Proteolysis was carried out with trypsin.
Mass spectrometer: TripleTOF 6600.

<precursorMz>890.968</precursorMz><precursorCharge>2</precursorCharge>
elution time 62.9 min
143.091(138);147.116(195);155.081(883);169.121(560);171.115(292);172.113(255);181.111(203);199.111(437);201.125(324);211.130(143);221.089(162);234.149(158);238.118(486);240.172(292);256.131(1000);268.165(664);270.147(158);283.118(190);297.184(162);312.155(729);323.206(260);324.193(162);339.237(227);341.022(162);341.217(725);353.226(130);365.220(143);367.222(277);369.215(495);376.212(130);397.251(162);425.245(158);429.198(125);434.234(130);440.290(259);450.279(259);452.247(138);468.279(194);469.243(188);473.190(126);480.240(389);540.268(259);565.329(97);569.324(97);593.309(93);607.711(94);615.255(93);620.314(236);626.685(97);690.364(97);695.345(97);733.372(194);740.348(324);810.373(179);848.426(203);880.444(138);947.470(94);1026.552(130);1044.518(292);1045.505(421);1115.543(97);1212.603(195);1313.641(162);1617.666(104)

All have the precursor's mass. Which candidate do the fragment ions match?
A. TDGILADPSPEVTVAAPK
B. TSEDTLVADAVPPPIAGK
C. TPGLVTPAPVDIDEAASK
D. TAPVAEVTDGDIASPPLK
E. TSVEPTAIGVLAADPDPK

Pick C, TPGLVTPAPVDIDEAASK. Totals of matched b and y ions: 0 for A, 0 for B, 13 for C, 2 for D and 0 for E.

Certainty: secure
Matched peaks:
mz,ion
234.15,y2
376.21,y4
733.37,y7
947.47,y9
1044.52,y10
1115.54,y11
1212.60,y12
1313.64,y13
199.11,b2
256.13,b3
369.22,b4
468.28,b5
569.32,b6
238.12,b3-H2O
450.28,b5-H2O
171.12,a2
341.22,a4
268.17,internal-PGL
270.15,internal-TPA
312.16,internal-PVD
365.22,internal-PAPV
429.20,internal-IDEA
473.19,internal-DIDE
540.27,internal-PVDID
565.33,internal-PGLVTP